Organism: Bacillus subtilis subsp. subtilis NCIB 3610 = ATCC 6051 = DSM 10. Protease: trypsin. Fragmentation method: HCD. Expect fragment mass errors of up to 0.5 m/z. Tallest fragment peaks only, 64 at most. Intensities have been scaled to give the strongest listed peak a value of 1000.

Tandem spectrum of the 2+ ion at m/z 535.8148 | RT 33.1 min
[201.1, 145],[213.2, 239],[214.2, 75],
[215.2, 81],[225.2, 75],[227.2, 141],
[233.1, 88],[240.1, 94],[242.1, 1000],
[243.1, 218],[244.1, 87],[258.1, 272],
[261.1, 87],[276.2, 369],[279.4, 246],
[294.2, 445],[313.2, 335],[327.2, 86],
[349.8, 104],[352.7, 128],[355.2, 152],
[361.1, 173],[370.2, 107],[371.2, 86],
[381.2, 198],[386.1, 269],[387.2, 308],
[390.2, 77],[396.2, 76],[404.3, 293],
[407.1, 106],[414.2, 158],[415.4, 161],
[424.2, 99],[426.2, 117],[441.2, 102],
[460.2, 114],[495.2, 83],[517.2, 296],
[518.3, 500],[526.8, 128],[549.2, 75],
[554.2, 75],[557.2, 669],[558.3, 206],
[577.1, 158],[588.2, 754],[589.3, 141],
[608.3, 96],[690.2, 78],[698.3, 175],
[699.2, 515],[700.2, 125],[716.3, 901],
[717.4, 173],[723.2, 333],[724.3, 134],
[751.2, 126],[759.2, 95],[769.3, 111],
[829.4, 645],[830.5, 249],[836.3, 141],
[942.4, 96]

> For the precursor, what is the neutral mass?
1069.615 Da = 2 × (m/z − 1.00728).

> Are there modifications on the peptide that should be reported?
Negative.

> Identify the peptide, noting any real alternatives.
GAIIQAIQEK (confident, 99%)

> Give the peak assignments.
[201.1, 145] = unassigned,[213.2, 239] = unassigned,[214.2, 75] = unassigned,
[215.2, 81] = unassigned,[225.2, 75] = unassigned,[227.2, 141] = unassigned,
[233.1, 88] = unassigned,[240.1, 94] = unassigned,[242.1, 1000] = b3,
[243.1, 218] = unassigned,[244.1, 87] = unassigned,[258.1, 272] = unassigned,
[261.1, 87] = unassigned,[276.2, 369] = y2,[279.4, 246] = unassigned,
[294.2, 445] = unassigned,[313.2, 335] = unassigned,[327.2, 86] = a4,
[349.8, 104] = unassigned,[352.7, 128] = unassigned,[355.2, 152] = b4,
[361.1, 173] = unassigned,[370.2, 107] = unassigned,[371.2, 86] = unassigned,
[381.2, 198] = unassigned,[386.1, 269] = y3-H2O,[387.2, 308] = y3-NH3,
[390.2, 77] = unassigned,[396.2, 76] = unassigned,[404.3, 293] = y3,
[407.1, 106] = unassigned,[414.2, 158] = unassigned,[415.4, 161] = y7++,
[424.2, 99] = unassigned,[426.2, 117] = unassigned,[441.2, 102] = unassigned,
[460.2, 114] = unassigned,[495.2, 83] = unassigned,[517.2, 296] = y4,
[518.3, 500] = unassigned,[526.8, 128] = p-H2O++,[549.2, 75] = unassigned,
[554.2, 75] = b6,[557.2, 669] = unassigned,[558.3, 206] = unassigned,
[577.1, 158] = unassigned,[588.2, 754] = y5,[589.3, 141] = y5 M+1,
[608.3, 96] = unassigned,[690.2, 78] = unassigned,[698.3, 175] = unassigned,
[699.2, 515] = unassigned,[700.2, 125] = unassigned,[716.3, 901] = y6,
[717.4, 173] = y6 M+1,[723.2, 333] = unassigned,[724.3, 134] = unassigned,
[751.2, 126] = unassigned,[759.2, 95] = unassigned,[769.3, 111] = unassigned,
[829.4, 645] = y7,[830.5, 249] = y7 M+1,[836.3, 141] = unassigned,
[942.4, 96] = y8

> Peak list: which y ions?
y2, y3, y4, y5, y6, y7 and y8.